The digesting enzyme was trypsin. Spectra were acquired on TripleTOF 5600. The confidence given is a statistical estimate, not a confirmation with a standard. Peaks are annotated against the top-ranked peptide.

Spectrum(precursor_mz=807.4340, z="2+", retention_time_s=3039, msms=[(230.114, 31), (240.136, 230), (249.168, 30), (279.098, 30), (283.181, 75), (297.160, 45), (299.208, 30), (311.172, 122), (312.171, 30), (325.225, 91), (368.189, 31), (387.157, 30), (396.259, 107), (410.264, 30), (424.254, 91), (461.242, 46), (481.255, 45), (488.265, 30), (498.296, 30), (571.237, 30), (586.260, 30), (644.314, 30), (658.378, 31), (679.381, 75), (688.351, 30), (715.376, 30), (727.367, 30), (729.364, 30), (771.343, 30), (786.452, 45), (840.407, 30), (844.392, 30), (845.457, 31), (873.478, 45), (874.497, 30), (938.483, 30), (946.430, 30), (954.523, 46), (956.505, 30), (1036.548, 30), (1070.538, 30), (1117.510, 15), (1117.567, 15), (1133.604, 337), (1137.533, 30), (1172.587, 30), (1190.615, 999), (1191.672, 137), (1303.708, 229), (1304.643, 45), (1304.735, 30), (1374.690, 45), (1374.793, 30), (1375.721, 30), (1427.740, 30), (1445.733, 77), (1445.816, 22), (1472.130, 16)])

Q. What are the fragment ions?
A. 786.452: y7, 873.478: y8 +S, 1036.548: y9 +Y, 1133.604: y10 +P, 1190.615: y11 +G, 1303.708: y12 +I, 240.136: b3 +APA, 311.172: b4 +A, 424.254: b5 +I, 938.483: b10-H2O, 396.259: a5

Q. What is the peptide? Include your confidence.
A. APAAIGPYSQAVVVDR, probability 0.99

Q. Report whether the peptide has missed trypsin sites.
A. No missed sites.

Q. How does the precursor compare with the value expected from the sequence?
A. We calculate m/z 807.4359, so the error is -2.4 ppm.

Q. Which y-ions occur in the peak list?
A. y7, y8, y9, y10, y11 and y12.

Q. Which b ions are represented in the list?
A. b3, b4 and b5.